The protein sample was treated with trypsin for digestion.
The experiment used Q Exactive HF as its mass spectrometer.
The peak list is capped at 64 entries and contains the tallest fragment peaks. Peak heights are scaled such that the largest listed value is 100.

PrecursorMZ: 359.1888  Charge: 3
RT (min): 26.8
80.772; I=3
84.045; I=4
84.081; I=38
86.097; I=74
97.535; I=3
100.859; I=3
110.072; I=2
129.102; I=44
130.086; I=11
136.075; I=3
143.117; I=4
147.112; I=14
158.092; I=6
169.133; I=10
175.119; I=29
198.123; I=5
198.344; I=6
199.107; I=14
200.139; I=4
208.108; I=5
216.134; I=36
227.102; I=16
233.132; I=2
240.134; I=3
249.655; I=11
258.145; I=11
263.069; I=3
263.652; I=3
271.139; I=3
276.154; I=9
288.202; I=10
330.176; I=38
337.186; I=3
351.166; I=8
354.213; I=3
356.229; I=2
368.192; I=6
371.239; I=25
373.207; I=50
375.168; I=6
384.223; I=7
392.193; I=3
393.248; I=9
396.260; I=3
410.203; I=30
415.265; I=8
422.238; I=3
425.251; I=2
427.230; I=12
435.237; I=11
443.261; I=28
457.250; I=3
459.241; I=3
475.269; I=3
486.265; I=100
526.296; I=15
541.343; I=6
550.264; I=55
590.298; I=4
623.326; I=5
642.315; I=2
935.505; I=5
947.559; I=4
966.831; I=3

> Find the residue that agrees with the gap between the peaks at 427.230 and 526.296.
Difference 99.066, in line with valine (V) (residue mass 99.068).

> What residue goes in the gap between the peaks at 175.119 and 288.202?
They sit 113.083 apart, and that matches leucine or isoleucine (L/I) (residue mass 113.084).

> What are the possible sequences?
SKNPVDM[Oxidation]LR
P(correct): 99%
Not ruled out: nothing close

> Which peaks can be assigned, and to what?
175.119 -> y1 | 288.202 -> y2 | 435.237 -> y3 | 550.264 -> y4 | 216.134 -> b2 | 330.176 -> b3 | 427.230 -> b4 | 526.296 -> b5 | 263.652 -> b5²⁺ | 158.092 -> y1-NH3 | 371.239 -> y3-CH4SO | 486.265 -> y4-CH4SO | 198.123 -> b2-H2O | 199.107 -> b2-NH3 | 410.203 -> b4-NH3 | 263.069 -> internal DM[Oxidation] | 84.081 -> imm(K-NH3) | 86.097 -> imm(L/I)

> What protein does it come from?
ATP synthase f chain, mitochondrial-related (G4LVE7), residues 48 to 56.

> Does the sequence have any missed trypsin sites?
After K2; 1 in total.